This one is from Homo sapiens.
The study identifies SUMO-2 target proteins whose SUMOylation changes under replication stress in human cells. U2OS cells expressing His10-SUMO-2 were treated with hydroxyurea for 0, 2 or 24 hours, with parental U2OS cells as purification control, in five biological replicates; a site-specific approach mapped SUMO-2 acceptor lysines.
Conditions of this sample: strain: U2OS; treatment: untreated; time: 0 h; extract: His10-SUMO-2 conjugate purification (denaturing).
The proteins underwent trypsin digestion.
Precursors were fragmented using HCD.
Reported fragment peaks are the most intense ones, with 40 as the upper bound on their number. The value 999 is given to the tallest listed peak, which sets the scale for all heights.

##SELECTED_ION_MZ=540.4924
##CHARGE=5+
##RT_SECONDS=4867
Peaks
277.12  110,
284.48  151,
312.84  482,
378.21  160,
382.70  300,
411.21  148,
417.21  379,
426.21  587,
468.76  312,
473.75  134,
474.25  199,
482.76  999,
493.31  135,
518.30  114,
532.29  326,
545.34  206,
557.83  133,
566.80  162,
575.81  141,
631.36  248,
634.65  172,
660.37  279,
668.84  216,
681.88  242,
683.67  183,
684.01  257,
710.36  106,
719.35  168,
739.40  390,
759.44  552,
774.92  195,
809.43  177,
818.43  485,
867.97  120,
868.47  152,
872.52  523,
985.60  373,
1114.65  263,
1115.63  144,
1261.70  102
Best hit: [+43.0058]-RRVDGHSLVSADTFELLVDRLEK
Assignment confidence: near certain, 99%
Error: +2.1 ppm | Intensity explained: 79% | Cleavages seen: 14 of 22 | Source protein: Bromodomain and PHD finger-containing protein 3 (BRPF3, Q9ULD4) | Neutral mass: 2697.426 Da
Peak annotations:
* 545.34 = y4
* 660.37 = y5
* 759.44 = y6
* 872.52 = y7
* 985.60 = y8
* 493.31 = y8^2+
* 1114.65 = y9
* 557.83 = y9^2+
* 631.36 = y10^2+
* 681.88 = y11^2+
* 739.40 = y12^2+
* 774.92 = y13^2+
* 818.43 = y14^2+
* 867.97 = y15^2+
* 382.70 = b6^2+
* 426.21 = b7^2+
* 284.48 = b7^3+
* 482.76 = b8^2+
* 532.29 = b9^2+
* 575.81 = b10^2+
* 668.84 = b12^2+
* 809.43 = y14-H2O^2+
* 417.21 = b7-H2O^2+
* 473.75 = b8-H2O^2+
* 474.25 = b8-NH3^2+
* 566.80 = b10-H2O^2+
* 710.36 = b13-H2O^2+
* 277.12 = internal FE
* 868.47 = y15^2+ isotope